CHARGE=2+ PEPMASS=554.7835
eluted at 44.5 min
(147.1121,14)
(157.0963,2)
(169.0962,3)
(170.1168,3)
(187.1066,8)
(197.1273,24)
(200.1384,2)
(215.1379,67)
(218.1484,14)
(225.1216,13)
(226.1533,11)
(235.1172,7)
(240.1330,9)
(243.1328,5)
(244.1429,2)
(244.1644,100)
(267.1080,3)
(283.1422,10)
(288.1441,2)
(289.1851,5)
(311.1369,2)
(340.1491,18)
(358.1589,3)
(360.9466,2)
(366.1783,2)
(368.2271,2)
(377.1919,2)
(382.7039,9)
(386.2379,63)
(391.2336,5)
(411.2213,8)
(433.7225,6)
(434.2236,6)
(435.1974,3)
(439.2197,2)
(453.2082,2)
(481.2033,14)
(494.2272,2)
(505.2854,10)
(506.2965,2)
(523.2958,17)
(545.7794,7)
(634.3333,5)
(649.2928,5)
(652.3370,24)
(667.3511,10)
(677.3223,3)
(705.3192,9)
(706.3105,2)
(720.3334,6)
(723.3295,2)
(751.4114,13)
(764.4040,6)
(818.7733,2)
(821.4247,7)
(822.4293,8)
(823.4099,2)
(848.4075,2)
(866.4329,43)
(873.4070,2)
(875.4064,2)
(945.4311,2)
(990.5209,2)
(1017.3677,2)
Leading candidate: no confident match
Precursor neutral mass: 1107.552 Da

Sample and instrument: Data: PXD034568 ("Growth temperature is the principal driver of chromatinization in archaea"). The sample: organism: Methanomassiliicoccus luminyensis; strain: DSM 25720; material: cells; extract: whole cell extract; time: 10 days growth. Digested with trypsin. Spectra were recorded on Q Exactive using HCD fragmentation.